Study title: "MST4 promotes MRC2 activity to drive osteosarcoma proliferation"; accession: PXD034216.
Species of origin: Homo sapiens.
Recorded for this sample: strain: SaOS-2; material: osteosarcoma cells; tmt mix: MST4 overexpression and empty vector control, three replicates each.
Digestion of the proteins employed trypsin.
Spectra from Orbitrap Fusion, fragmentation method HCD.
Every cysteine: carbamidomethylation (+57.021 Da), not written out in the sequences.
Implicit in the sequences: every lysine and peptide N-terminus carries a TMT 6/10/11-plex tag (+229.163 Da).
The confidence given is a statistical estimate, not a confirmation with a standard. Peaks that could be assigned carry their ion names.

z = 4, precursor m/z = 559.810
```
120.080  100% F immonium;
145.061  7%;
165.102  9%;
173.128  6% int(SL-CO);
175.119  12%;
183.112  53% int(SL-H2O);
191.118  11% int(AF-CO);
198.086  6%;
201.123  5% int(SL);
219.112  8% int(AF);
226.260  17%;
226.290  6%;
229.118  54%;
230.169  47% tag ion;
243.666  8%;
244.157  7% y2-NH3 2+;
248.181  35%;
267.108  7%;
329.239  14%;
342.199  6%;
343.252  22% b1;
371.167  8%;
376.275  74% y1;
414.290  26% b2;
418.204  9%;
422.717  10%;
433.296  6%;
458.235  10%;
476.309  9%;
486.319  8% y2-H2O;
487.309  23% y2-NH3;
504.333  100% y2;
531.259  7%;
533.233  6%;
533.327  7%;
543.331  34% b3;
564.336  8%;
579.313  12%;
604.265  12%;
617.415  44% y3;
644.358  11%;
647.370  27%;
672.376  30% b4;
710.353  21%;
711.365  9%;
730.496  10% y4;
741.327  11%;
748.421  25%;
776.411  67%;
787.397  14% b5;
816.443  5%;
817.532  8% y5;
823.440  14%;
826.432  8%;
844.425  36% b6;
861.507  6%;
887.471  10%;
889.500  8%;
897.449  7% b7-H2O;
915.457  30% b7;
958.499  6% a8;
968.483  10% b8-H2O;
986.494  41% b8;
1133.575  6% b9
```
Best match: IAEEN(deam)GAAFAGGTSLIQK (confidence 99%)
Mods: deamidation on N5; Molecular formula: C93[13C]8H164N22[15N]2O32; Theoretical neutral mass: 2235.2153 Da; Cleavages seen: 14 of 17; Residues the ladder does not order: A10-T13